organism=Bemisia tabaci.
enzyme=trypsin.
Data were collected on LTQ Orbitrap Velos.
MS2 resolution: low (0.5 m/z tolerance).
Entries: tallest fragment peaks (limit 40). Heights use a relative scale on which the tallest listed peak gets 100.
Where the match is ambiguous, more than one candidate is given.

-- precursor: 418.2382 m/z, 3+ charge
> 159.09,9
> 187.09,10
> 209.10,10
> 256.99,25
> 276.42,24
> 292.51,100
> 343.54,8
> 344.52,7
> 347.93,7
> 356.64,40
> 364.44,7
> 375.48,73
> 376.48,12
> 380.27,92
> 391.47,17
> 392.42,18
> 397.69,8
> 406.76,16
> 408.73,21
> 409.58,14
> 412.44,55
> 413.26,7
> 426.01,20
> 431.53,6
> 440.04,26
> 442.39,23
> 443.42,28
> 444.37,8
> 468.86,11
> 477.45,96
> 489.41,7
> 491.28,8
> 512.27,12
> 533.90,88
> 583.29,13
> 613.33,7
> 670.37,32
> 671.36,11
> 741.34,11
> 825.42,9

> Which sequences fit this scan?
* DALKLEAHVTR - 0.99

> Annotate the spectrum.
- 512.27: y4
- 583.29: y5
- 292.51: y5(2+)
- 356.64: y6(2+)
- 825.42: y7
- 477.45: y8(2+)
- 533.90: y9(2+)
- 380.27: y10(3+)
- 187.09: b2
- 670.37: b6
- 741.34: b7
- 440.04: b8(2+)
- 489.41: b9(2+)
- 159.09: a2
- 412.44: prec-H2O(3+)
- 671.36: b6 isotope

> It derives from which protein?
Ferritin (Fer2, A0A2U9QWK6), residues 134 to 144; the same sequence is also encoded elsewhere (other genes: 1).

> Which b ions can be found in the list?
b2, b6, b7, b8 and b9.